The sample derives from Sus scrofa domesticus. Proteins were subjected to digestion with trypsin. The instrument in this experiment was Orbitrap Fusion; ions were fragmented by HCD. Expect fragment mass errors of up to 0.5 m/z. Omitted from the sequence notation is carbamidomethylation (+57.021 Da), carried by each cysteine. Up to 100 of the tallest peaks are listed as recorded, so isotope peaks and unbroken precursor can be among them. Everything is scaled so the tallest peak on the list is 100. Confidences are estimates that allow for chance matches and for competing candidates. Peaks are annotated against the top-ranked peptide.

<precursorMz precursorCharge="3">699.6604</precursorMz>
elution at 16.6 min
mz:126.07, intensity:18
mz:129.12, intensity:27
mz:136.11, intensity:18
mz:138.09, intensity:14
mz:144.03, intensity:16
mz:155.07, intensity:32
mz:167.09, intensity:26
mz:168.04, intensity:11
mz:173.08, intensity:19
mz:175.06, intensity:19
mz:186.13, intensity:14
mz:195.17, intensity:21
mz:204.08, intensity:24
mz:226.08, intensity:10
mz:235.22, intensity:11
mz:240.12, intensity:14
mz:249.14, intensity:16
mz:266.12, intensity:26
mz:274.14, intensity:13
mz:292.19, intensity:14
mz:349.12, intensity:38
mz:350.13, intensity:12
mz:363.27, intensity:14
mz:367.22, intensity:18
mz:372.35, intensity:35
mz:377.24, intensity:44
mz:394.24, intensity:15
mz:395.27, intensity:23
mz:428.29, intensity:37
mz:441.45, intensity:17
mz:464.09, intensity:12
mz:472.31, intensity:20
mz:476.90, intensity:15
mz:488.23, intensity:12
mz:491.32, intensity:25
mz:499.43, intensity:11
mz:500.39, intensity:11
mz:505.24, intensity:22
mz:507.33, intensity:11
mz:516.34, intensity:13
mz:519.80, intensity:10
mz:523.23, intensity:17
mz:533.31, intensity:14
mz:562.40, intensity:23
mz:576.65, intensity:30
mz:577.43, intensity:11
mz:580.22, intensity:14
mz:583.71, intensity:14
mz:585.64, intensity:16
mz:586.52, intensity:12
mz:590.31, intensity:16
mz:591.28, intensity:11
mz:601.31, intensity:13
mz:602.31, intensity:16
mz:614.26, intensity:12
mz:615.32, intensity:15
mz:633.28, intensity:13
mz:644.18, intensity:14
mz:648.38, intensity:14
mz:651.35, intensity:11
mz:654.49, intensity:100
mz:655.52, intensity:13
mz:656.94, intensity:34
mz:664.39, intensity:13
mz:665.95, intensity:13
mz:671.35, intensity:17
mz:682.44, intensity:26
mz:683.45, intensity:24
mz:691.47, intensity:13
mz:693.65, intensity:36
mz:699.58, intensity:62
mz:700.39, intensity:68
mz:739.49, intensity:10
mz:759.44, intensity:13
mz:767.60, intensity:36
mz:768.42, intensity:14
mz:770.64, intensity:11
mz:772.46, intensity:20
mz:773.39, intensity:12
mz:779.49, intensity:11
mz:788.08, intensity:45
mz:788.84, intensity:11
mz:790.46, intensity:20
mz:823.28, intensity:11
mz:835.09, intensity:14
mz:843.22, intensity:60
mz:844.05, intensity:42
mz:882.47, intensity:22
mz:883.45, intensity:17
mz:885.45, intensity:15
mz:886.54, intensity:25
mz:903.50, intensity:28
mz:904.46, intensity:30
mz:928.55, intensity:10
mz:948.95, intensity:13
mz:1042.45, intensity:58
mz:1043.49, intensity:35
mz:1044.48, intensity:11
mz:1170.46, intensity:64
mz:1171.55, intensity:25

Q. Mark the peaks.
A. y1 175.06 | y3 363.27 | y4 491.32 | y6 767.60 | y7 882.47 | y8 1042.45 | y9 1170.46 | y12++ 759.44 | y13++ 788.08 | y16++ 948.95 | b4 395.27 | b5 523.23 | b6 580.22 | b8 790.46 | b12++ 665.95 | b3-H2O 240.12 | b4-H2O 377.24 | b5-H2O 505.24 | b8-H2O 772.46 | y5 or y10++ 654.49 | y17+++ or b12-H2O++ 656.94 | parent-H2O+++ 693.65 | immonium Y 136.11 | y6 iso1 768.42 | b8-H2O iso1 773.39 | y8 iso1 1043.49 | y9 iso1 1171.55

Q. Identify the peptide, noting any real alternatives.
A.
* EAGHQGPLHQCDIYQSTR, 0.99

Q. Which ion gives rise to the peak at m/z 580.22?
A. The peak at m/z 580.22 comes from b6, that is, the first 6 residues (EAGHQG), charge 1+.